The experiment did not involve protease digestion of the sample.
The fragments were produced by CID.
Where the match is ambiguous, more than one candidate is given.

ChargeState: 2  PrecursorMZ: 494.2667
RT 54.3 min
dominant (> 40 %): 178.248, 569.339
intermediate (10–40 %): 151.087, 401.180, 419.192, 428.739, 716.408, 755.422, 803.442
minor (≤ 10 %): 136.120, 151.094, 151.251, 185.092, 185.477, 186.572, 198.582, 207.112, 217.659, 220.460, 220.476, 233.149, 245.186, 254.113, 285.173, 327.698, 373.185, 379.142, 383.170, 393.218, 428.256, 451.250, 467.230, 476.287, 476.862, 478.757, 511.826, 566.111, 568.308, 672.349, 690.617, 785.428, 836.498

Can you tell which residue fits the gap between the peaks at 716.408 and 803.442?
The gap is 87.034, which matches serine (S), residue mass 87.032.

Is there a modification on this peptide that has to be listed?
No, nothing to report.

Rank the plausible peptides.
SPSFPRPSL
Probability correct: 0.99

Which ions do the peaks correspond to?
b2 185.092, b3-18 254.113, y5^2 285.173, y7-18^2 393.218, b4-18 401.180, b4 419.192, y5 569.339, b6 672.349, y6 716.408, y7-18 785.428, y7 803.442

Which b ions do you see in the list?
b2, b4 and b6.

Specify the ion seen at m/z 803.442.
m/z 803.442 corresponds to y7, i.e. the last 7 residues (SFPRPSL), charge 1+.